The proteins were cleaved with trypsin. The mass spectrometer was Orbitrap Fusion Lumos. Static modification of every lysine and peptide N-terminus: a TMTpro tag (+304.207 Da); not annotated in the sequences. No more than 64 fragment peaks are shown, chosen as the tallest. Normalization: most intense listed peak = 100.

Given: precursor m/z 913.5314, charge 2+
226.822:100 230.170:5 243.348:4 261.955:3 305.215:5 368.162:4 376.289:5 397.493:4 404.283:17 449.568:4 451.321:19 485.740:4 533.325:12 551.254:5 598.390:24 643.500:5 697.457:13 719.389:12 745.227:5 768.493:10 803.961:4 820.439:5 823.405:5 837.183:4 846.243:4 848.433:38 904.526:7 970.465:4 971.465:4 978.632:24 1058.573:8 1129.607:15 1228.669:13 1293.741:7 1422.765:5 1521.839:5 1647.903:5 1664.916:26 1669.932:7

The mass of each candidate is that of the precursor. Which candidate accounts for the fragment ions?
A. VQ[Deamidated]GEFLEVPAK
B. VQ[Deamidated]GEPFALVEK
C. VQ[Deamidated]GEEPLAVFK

C, i.e. VQ[Deamidated]GEEPLAVFK. b and y ions that find a matching peak: 6 for A, 6 for B and 14 for C.

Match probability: 99%
Peak annotations: 305.22 is intact tag, 376.29 is a1, 404.28 is b1, 451.32 is y1, 533.33 is b2, 598.39 is y2, 697.46 is y3, 719.39 is b4, 768.49 is y4, 820.44 is a5, 848.43 is b5, 904.53 is prec-H2O++, 978.63 is y6, 1058.57 is b7, 1129.61 is b8, 1228.67 is b9, 1293.74 is y9, 1422.77 is y10